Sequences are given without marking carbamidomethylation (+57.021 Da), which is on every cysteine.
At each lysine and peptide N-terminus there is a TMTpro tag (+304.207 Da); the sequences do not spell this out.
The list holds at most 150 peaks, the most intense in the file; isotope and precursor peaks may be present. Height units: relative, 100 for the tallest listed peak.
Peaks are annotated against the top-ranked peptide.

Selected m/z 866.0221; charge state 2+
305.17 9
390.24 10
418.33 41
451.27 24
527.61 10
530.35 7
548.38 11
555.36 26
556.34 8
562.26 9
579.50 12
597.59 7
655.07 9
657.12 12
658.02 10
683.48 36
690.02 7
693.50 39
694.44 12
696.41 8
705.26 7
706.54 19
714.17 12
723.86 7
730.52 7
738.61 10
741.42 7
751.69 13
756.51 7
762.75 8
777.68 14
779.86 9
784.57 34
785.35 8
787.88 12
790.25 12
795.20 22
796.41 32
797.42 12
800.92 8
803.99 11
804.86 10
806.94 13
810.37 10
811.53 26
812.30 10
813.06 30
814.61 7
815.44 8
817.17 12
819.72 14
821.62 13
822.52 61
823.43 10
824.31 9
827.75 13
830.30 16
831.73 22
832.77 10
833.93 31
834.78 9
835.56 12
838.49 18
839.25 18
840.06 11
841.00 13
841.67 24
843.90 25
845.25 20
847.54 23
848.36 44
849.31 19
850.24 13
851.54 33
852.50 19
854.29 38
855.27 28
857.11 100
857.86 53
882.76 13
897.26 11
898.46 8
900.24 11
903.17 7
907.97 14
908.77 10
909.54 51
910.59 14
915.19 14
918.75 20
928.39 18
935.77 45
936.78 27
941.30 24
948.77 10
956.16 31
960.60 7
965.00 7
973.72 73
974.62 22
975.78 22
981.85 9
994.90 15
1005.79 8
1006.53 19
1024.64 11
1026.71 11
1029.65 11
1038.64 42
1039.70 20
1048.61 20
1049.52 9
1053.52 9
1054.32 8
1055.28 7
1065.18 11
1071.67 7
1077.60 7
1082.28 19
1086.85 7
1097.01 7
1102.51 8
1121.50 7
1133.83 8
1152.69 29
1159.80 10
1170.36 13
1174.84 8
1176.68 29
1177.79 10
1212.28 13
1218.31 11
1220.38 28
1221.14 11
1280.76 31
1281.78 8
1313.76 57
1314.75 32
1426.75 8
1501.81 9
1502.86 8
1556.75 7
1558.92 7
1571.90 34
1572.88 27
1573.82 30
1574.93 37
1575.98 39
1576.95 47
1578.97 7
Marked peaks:
390.24	a1
418.33	b1
451.27	y1
555.36	b2
556.34	b2 M+1
579.50	y2
683.48	b3
693.50	y3
694.44	y3 M+1
796.41	b4
797.42	b4 M+1
822.52	y4
823.43	y4 M+1
857.11	precursor-H2O^2+
909.54	b5
910.59	b5 M+1
935.77	y5
936.78	y5 M+1
1038.64	b6
1039.70	b6 M+1
1048.61	y6
1049.52	y6 M+1
1152.69	b7
1176.68	y7
1177.79	y7 M+1
1280.76	b8
1281.78	b8 M+1
1313.76	y8
1314.75	y8 M+1
Candidates:
* LHQLLENQK: firm, 99%
Formula: C65[13C]14H133N17[15N]4O21
Monoisotopic mass: 1730.0336 Da
Explained intensity: 31%
Cleavages seen: 8 of 8
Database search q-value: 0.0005
From protein: Uveal autoantigen with coiled-coil domains and ankyrin repeats (UACA, Q9BZF9)
Protein positions: 1152-1160
Organism: Homo sapiens
Stretches of unproven order: none

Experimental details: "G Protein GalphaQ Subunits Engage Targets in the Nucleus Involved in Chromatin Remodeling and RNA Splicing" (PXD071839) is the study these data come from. The specimen is from Homo sapiens. Proximity labeling screen to identify signaling partners of the G protein alpha subunit Galphaq in HEK293A cells using TurboID fused to wild-type or constitutively active (Q209L) Galphaq, with a plasma membrane-targeted TurboID-CaaX as a non-specific control, each in triplicate. Biotinylated proteins were captured by streptavidin and quantified by TMT10plex multiplexed LC-MS/MS. Sample details: strain: HEK293A; material: cells; extract: streptavidin pulldown of biotinylated proteins; multiplexed conditions: Galphaq(Q209L)-TurboID, Galphaq(wild type)-TurboID, TurboID-CaaX control. The peptides result from digestion with trypsin. Mass spectrometer Orbitrap Fusion, fragmentation CID. MS2 resolution: low (0.5 m/z tolerance).